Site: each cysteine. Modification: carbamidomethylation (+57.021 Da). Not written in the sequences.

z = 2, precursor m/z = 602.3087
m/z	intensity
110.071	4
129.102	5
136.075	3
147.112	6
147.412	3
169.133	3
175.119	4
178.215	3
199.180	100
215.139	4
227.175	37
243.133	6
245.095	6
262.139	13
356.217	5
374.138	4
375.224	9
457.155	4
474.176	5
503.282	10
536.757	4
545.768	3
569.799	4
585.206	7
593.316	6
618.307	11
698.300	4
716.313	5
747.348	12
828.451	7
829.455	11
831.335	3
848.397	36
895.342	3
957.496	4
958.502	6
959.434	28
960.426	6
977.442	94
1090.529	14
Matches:
1. IIETEDQIDK	99%
Modifications: none; Chemical formula: C51H86N12O21; Intensity explained: 82%; Cleavages seen: 9 of 9; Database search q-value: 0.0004; Precursor neutral mass: 1202.603 Da; Order not fixed by the main ion series: none
Peaks accounted for:
199.180	a2
977.442	y8
227.175	b2
848.397	y7
959.434	y8-H2O
1090.529	y9
262.139	y2
747.348	y6
618.307	y5
503.282	y4
375.224	y3
147.112	y1
960.426	y8-H2O M+1
243.133	internal IE
474.176	internal TEDQ
129.102	y1-H2O
356.217	b3
215.139	internal IE-CO
536.757	y9-H2O++
545.768	y9++

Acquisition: Run on Orbitrap Fusion ETD, fragmented with HCD. Sample: chemically synthesised peptides.